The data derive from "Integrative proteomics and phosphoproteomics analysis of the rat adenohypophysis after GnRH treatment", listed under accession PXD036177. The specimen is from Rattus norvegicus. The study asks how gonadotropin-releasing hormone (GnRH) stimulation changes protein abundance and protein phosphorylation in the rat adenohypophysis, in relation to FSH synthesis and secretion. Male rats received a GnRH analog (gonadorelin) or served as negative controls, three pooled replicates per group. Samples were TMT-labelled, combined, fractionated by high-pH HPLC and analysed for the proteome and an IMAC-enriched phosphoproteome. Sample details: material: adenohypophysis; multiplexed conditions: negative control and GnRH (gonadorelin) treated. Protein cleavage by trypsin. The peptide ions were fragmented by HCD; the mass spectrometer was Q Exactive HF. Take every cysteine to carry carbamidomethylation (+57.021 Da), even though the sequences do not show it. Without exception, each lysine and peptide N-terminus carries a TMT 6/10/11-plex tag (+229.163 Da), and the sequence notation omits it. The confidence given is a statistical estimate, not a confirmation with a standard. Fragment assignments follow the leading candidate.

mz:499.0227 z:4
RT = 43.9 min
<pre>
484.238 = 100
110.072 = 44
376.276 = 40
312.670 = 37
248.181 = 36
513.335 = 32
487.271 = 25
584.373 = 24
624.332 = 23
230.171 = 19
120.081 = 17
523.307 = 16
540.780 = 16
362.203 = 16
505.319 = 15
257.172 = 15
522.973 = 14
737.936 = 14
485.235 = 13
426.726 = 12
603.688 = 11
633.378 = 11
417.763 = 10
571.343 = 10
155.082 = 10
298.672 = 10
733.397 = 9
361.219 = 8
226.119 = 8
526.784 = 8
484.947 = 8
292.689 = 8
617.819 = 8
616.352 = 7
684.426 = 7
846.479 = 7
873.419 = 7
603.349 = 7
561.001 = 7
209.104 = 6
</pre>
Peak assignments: 376.28: y1 +K, 505.32: y2 +E, 633.38: y3 +Q, 873.42: b6, 616.35: y3-NH3, 120.08: imm(F), 230.17: whole tag
ID: IEDGNDFGVAIQEK (very likely, 90%)
Modified residues: only the fixed ones | Formula: C82[13C]8H143N19[15N]2O29 | Calculated monoisotopic mass: 1992.0570 Da | Matched intensity: 17% | Cleavages seen: 4 of 13 | Observed mass: 1992.062 Da | Order not fixed by the main ion series: I1-D6, F7-I11